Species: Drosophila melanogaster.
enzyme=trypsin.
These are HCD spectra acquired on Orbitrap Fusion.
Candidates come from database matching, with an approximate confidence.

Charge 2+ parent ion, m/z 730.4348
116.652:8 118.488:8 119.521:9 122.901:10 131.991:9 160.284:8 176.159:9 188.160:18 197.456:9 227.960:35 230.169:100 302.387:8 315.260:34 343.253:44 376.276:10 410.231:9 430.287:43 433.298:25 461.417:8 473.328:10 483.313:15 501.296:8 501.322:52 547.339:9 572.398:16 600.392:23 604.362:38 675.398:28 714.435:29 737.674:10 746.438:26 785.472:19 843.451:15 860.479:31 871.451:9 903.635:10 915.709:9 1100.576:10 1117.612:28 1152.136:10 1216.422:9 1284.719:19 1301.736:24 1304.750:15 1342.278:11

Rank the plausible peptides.
* (+229.16)-ISAVNAAGNGK(+229.16) (confidence 99%)

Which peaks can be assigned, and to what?
230.169 cleaved tag
501.322 b3
343.253 b1
430.287 b2
604.362 y4
315.260 a1
860.479 y7
714.435 b5
675.398 y5
1117.612 y10
746.438 y6
433.298 y2
600.392 b4
785.472 b6
572.398 a4
843.451 y7-NH3
483.313 b3-H2O
473.328 a3
376.276 y1
547.339 y3

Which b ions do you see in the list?
b1, b2, b3, b4, b5 and b6.

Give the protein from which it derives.
Bent, isoform F (bt, D1YSG0), residues 6136 to 6146.

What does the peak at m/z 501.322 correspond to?
The peak at m/z 501.322 is b3: the first 3 residues (ISA), charge 1+.